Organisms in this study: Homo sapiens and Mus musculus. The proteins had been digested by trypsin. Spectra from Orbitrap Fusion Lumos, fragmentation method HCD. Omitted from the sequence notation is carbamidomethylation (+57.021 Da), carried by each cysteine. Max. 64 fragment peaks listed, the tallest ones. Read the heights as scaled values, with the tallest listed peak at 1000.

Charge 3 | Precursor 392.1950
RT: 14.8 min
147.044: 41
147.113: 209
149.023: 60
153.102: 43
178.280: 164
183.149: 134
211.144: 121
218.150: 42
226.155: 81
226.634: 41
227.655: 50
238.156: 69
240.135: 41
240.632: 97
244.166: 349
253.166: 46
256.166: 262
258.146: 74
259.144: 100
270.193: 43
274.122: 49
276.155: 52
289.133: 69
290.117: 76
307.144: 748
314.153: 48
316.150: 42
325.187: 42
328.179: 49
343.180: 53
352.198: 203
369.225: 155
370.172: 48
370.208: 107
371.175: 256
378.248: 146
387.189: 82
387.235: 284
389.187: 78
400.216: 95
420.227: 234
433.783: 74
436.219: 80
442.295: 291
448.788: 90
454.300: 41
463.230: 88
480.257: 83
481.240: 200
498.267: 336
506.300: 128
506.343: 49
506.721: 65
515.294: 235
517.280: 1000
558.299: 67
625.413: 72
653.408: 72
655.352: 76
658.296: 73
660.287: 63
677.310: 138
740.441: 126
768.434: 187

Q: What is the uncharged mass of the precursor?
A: 1173.563 Da, calculated as (m/z − 1.00728) × 3.

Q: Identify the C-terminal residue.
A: K, lysine.

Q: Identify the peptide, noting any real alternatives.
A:
- KGPSQCPLCK [0.99]

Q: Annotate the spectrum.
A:
  517.280 y_4
  307.144 y_2
  498.267 b_5
  371.175 CPL internal
  420.227 y_3
  147.113 y_1
  352.198 b_4-18
  481.240 b_5-17
  677.310 y_5
  183.149 PL-28 internal
  211.144 PL internal
  370.208 b_4
  259.144 y_4^2+
  240.632 b_5-18^2+
  480.257 b_5-18
  290.117 y_2-17
  658.296 b_6
  289.133 y_2-18
  660.287 y_5-17
  274.122 LC internal
  370.172 GPSQ internal

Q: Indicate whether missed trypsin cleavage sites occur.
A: Cleavage did not occur after K1; the total is 1.

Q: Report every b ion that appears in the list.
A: b4, b5 and b6.

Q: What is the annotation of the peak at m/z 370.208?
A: m/z 370.208 is labelled b_4, which refers to the first 4 residues (KGPS), charge 1+.